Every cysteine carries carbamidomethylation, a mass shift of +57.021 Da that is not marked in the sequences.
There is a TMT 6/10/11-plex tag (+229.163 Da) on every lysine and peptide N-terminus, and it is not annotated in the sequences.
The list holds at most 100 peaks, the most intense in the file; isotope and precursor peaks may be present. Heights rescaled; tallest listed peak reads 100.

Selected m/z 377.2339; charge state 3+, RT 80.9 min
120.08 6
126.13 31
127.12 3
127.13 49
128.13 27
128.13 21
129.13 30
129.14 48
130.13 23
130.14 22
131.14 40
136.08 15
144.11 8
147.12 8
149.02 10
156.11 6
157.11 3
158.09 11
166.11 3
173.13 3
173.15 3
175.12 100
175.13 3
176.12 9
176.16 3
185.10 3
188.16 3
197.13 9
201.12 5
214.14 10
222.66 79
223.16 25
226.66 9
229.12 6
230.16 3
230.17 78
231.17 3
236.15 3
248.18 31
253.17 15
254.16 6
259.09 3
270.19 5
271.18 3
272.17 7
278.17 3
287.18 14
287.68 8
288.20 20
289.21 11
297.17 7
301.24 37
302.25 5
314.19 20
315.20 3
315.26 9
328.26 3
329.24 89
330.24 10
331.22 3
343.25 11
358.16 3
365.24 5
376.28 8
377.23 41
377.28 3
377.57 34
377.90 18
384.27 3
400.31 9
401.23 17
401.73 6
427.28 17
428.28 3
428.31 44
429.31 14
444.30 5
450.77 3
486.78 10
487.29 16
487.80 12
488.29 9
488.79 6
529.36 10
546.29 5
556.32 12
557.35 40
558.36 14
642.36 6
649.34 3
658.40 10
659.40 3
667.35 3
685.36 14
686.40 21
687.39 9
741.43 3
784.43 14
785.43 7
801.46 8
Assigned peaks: reporter 126.13, reporter 127.12, reporter 127.13, reporter 128.13, reporter 128.13, reporter 129.13, reporter 129.14, reporter 130.13, reporter 130.14, reporter 131.14, y1-H2O 157.11, y1-NH3 158.09, y2²⁺ 166.11, y1 175.12, y1+i 176.12, int. VE-CO 201.12, y3-NH3²⁺ 214.14, y3²⁺ 222.66, y3²⁺+i 223.16, int. VE 229.12, whole tag 230.17, whole tag+i 231.17, int. EE 259.09, int. IR 270.19, y4-H2O²⁺ 278.17, y4²⁺ 287.18, y4²⁺+i 287.68, a1 301.24, a1+i 302.25, y2-NH3 314.19, y2-NH3+i 315.20, b1 329.24, b1+i 330.24, y2 331.22, int. VEE 358.16, p³⁺ 377.23, p³⁺+i 377.57, p³⁺+2i 377.90, a2 400.31, y6²⁺ 401.23, y6²⁺+i 401.73, y3-NH3 427.28, y3-NH3+i 428.28, b2 428.31, b2+i 429.31, y3 444.30, a3 529.36, y4-NH3 556.32, b3 557.35, b3+i 558.36, a4 658.40, a4+i 659.40, y5-NH3 685.36, b4 686.40, b4+i 687.39, y6-NH3 784.43, y6-NH3+i 785.43, y6 801.46
Candidates:
- VVEEIRR: 99%
Molecular formula: C46[13C]4H89N14[15N]O14; Theoretical neutral mass: 1128.6818 Da; Precursor mass error: -1.7 ppm; Matched intensity: 79%; Bond coverage: 6 of 6; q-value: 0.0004; Source protein: Peroxisomal multifunctional enzyme type 2 (HSD17B4, P51659); Taxon: Homo sapiens; Observed mass: 1128.680 Da; Order taken from the database: none

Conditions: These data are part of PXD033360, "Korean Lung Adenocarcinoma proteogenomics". The sample originates from Homo sapiens. Sample details: material: lung tissue; clinical group: never-smoker lung adenocarcinoma without EGFR or ALK alteration; extract: tryptic peptides, high-pH reversed-phase fraction, global proteome; fraction: 6. Proteolytic enzyme: trypsin. The measurements used Q Exactive as the mass spectrometer and HCD for fragmentation.